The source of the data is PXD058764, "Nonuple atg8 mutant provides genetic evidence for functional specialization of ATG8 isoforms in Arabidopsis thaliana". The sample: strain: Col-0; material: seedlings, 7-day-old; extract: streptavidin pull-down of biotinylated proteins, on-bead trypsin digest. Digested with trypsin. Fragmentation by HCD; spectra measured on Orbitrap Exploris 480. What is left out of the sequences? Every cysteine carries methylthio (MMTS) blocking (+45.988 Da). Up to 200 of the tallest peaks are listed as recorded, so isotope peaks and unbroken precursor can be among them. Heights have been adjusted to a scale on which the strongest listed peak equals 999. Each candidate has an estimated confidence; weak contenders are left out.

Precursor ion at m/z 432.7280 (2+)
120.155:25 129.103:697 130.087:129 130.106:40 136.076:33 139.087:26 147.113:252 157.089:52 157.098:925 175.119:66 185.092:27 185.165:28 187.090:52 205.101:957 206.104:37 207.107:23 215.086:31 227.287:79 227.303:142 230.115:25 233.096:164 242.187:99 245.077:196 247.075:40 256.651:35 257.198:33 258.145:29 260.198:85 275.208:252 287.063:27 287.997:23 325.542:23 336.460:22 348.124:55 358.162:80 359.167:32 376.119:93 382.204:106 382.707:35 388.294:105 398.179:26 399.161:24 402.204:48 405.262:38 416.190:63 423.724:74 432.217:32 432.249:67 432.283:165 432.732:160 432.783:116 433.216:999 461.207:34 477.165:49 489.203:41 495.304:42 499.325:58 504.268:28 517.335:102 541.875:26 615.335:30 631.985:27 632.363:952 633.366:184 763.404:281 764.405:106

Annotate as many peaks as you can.
147.113: y1 +K; 275.208: y2 +K; 388.294: y3 +I; 517.335: y4 +E; 632.363: y5 +D; 763.404: y6 +M; 382.204: y6 2+; 233.096: b2 +TM; 348.124: b3 +D; 477.165: b4 +E; 129.103: y1-H2O; 130.087: y1-NH3; 257.198: y2-H2O; 499.325: y4-H2O; 615.335: y5-NH3; 215.086: b2-H2O; 205.101: a2; 423.724: parent-H2O 2+; 432.732: parent 2+; 242.187: internal IK; 245.077: internal DE; 247.075: internal MD; 358.162: internal DEI; 376.119: internal MDE; 489.203: internal MDEI; 130.106: y1-H2O M+1; 206.104: a2 M+1; 359.167: internal DEI M+1; 382.707: y6 2+ M+1; 633.366: y5 M+1; 764.405: y6 M+1

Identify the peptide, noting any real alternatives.
TMDEIKK - 99%

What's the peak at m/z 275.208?
m/z 275.208 is y2: the last 2 residues (KK), charge 1+.